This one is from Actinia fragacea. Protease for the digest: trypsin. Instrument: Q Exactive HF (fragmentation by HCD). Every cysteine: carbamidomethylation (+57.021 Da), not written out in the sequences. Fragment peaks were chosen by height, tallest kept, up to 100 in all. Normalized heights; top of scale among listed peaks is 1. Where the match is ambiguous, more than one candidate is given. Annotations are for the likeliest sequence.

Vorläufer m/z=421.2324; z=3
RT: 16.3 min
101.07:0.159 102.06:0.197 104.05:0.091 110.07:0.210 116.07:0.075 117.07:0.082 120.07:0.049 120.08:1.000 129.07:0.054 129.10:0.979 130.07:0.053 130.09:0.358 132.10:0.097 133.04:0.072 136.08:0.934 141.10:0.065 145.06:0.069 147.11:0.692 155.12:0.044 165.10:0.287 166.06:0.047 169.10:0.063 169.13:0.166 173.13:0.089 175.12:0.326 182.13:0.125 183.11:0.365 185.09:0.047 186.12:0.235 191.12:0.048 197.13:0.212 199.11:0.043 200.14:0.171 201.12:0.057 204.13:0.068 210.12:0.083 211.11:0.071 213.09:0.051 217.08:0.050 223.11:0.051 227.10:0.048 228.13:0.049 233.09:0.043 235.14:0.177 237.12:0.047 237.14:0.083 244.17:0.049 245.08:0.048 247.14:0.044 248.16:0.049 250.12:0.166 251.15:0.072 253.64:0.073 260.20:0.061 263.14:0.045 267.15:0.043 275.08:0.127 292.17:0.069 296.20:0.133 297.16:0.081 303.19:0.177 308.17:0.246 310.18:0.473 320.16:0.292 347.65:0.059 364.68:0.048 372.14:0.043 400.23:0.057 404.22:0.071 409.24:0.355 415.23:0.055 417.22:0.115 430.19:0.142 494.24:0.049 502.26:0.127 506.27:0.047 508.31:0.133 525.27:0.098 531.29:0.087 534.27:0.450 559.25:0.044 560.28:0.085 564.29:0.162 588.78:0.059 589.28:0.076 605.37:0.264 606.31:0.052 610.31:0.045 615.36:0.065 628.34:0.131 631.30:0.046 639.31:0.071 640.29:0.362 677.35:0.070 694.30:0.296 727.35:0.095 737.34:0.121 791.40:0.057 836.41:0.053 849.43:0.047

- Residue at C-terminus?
  Residue: lysine (K).

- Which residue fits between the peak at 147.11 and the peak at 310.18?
  Observed difference: 163.07. Matching residue: tyrosine (Y). Residue mass: 163.06.

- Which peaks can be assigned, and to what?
    147.11 y1
  310.18 y2
  409.24 y3
  508.31 y4
  605.37 y5
  303.19 y5++
  849.43 y7
  228.13 b2
  129.10 y1-H2O
  130.09 y1-NH3
  292.17 y2-H2O
  210.12 b2-H2O
  211.11 b2-NH3
  267.15 b3-H2O
  525.27 b5-NH3
  263.14 b5-NH3++
  639.31 b6-H2O
  640.29 b6-NH3
  320.16 b6-H2O++
  737.34 b7-NH3
  836.41 b8-NH3
  101.07 a1
  200.14 a2
  415.23 parent-H2O+++
  296.20 PVV internal
  430.19 GKED internal
  102.06 imm. E
  136.08 imm. Y

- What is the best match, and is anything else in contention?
  QVGKEDPVVYK
Est. probability: 0.99

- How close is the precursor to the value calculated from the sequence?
  Error +3.1 ppm vs. calculated m/z 421.2311.